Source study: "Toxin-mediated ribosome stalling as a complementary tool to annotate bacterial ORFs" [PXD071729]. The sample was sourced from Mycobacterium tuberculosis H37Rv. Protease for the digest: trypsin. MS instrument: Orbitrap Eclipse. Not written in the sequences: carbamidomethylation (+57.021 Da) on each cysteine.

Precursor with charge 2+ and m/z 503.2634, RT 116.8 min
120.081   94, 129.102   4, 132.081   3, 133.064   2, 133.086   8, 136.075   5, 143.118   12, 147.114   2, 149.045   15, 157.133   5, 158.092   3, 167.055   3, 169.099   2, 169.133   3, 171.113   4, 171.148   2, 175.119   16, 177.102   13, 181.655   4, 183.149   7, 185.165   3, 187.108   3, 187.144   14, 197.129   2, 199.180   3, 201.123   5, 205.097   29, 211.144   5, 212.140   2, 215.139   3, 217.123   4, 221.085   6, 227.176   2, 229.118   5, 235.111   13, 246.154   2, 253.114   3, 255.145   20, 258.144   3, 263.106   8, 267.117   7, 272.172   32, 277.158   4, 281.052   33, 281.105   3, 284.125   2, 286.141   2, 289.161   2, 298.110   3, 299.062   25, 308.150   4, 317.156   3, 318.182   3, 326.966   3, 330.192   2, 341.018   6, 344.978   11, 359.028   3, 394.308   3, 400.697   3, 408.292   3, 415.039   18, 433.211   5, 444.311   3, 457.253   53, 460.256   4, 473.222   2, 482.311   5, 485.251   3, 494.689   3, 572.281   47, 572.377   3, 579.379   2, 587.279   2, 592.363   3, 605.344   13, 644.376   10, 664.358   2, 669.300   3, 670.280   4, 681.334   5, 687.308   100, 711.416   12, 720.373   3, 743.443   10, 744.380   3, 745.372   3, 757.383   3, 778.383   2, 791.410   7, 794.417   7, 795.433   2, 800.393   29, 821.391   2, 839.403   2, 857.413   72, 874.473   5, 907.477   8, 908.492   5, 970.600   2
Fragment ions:
| m/z | ion |
|---|---|
| 136.075 | imm. Y |
| 158.092 | y1-NH3 |
| 175.119 | y1 |
| 255.145 | y2-NH3 |
| 267.117 | a2 |
| 272.172 | y2 |
| 482.311 | y4 |
| 711.416 | y7 |
| 874.473 | y8 |
Potential peptides:
#1 MYGTAPIPR - 0.90
Calculated mass: 1004.5113 Da
Matched intensity: 11%
Bond coverage: 5 of 8
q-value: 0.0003
Source protein: NADH-quinone oxidoreductase subunit L (nuoL, P9WIW1)
Protein positions: 529-537
Measured neutral mass: 1004.512 Da
Order not fixed by the main ion series: G3-A5, P6-I7
Probable second peptide in the scan: FGLDDGQPR [z=2] - b2 205.097, b3 318.182, b4 433.211, y4 457.253, y5 572.281, y6 687.308, y7 800.393, y8 857.413